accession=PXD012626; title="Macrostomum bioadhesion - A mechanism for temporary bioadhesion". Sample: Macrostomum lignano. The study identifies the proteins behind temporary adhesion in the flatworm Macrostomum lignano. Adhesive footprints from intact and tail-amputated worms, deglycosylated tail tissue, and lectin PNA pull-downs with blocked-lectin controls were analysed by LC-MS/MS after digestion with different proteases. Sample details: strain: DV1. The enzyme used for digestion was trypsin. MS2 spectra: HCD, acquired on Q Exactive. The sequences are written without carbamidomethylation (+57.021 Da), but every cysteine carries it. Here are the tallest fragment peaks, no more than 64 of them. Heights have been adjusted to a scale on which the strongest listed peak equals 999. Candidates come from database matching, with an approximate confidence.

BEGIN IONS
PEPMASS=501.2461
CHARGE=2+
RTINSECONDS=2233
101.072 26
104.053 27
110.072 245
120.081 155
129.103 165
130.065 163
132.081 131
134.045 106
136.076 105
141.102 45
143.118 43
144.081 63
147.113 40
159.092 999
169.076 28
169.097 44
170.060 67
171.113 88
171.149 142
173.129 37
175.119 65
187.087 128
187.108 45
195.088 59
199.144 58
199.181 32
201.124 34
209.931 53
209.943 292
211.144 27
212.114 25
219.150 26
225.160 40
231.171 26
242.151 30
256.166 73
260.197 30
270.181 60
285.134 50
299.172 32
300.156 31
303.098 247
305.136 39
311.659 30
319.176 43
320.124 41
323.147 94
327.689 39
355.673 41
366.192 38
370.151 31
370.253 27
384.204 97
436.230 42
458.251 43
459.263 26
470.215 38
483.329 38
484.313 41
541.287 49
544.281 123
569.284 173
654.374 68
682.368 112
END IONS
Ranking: {"VFHGQLWD": 0.45}
Labelled peaks:
| m/z | ion |
|---|---|
| 134.045 | y1 |
| 320.124 | y2 |
| 384.204 | b3 |
| 569.284 | b5 |
| 682.368 | b6 |
| 366.192 | b3-H2O |
| 219.150 | a2 |
| 541.287 | a5 |
| 654.374 | a6 |
| 299.172 | int. GQL |
| 323.147 | int. HGQ |
| 436.230 | int. HGQL |
| 470.215 | int. FHGQ |
| 101.072 | immonium Q |
| 110.072 | immonium H |
| 120.081 | immonium F |
| 159.092 | immonium W |